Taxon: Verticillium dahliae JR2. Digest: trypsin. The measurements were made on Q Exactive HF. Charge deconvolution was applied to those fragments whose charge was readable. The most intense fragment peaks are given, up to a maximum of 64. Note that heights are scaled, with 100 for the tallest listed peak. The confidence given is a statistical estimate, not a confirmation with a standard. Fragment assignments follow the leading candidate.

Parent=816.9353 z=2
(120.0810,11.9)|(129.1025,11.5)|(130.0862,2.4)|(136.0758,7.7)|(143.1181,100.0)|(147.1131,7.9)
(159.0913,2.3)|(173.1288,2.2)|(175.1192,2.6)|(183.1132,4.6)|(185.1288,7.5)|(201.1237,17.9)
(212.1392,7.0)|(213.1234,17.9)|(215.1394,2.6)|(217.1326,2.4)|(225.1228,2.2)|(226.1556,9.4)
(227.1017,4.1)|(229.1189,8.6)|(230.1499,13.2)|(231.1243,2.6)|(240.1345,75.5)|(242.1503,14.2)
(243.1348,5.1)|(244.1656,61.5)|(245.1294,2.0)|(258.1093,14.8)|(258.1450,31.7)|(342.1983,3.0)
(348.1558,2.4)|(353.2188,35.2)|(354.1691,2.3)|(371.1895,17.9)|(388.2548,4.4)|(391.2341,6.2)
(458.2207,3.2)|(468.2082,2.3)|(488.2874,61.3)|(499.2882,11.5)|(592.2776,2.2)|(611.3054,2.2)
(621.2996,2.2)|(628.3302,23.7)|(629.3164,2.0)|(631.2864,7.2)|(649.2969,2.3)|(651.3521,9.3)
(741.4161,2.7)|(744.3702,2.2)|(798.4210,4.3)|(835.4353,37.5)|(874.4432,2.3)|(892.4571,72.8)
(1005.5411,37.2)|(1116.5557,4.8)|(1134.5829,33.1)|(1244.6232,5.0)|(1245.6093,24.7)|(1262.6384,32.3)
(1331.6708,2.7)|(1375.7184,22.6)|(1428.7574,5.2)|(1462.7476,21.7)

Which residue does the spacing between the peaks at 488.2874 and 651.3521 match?
The spacing comes out at 163.0647. That corresponds to tyrosine (Y), residue mass 163.0633.

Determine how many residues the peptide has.
It contains 14 residues.

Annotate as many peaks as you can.
y1+ +K 147.1131, y2+ +P 244.1656, y3+ +F 391.2341, y4+ +P 488.2874, y5+ +Y 651.3521, y7+ +PS 835.4353, y8+ +G 892.4571, y9+ +L 1005.5411, y10+ +E 1134.5829, y11+ +Q 1262.6384, y12+ +I 1375.7184, y13+ +S 1462.7476, b2+ +(cam)-LS 258.1450, b4+ +IQ 499.2882, b5+ +E 628.3302, b6+ +L 741.4161, y1-H2O+ 129.1025, y1-NH3+ 130.0862, y2-H2O+ 226.1556, y8-H2O+ 874.4432, y11-H2O+ 1244.6232, y11-NH3+ 1245.6093, b2-H2O+ 240.1345, b3-H2O+ 353.2188, b5-NH3+ 611.3054, a1+ 143.1181, a2+ 230.1499, int SI-CO 173.1288, int SI-H2O 183.1132, int SI 201.1237, int EL-CO 215.1394, int PF-CO 217.1326, int EL-H2O 225.1228, int IQ 242.1503, int EL 243.1348, int PF 245.1294, int QE 258.1093, int PSY 348.1558, int IQE 371.1895, int PSYPF 592.2776, F immonium 120.0810, Y immonium 136.0758

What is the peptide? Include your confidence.
(cam)-LSIQELGPSYPFPK
Assignment confidence: fairly confident

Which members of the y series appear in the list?
y1, y2, y3, y4, y5, y7, y8, y9, y10, y11, y12 and y13.

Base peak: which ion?
m/z 143.1181 is a1+: the first residue (L), charge 1+, minus CO.

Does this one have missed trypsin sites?
Missed cleavages: none.

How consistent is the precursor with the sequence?
Theoretical m/z 816.9352; mass error +0.1 ppm.